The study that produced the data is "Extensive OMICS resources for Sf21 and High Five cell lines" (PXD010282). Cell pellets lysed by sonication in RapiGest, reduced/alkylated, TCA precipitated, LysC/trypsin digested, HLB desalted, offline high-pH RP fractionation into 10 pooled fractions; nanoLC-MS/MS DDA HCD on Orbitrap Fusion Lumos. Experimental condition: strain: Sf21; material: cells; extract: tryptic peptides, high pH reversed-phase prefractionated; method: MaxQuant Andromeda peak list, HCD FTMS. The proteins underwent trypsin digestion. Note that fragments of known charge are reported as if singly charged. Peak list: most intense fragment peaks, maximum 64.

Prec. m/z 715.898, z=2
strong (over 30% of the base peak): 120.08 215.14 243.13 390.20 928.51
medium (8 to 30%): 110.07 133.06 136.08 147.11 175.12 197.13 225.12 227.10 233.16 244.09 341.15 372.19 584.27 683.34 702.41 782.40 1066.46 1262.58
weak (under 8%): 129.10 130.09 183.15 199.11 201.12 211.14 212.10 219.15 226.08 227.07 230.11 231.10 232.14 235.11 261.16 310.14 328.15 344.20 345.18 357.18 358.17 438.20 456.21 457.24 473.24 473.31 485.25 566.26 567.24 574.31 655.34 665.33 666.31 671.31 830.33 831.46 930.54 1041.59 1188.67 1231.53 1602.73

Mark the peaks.
immonium F (120.08), y1-H2O (129.10), y1-NH3 (130.09), y1 (147.11), internal IP-CO (183.15), internal PE-CO (199.11), internal IP (211.14), internal TQ-H2O (212.10), a2 (215.14), b2-H2O (225.12), internal PE (227.10), internal TQ (230.11), internal ET (231.10), internal LF-CO (233.16), b2 (243.13), internal LF (261.16), internal PET-H2O (310.14), internal PET (328.15), internal TQQ (358.17), b3-H2O (372.19), b3 (390.20), internal PETQ (456.21), internal TQQV (457.24), y4 (473.31), internal PETQQ (584.27), internal PETQQV (683.34), y6 (702.41), y7 (831.46), y8 (928.51), y9 (1041.59), y10 (1188.67)

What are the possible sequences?
1) ELFIPETQQVVK - 99%

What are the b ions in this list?
b2 and b3.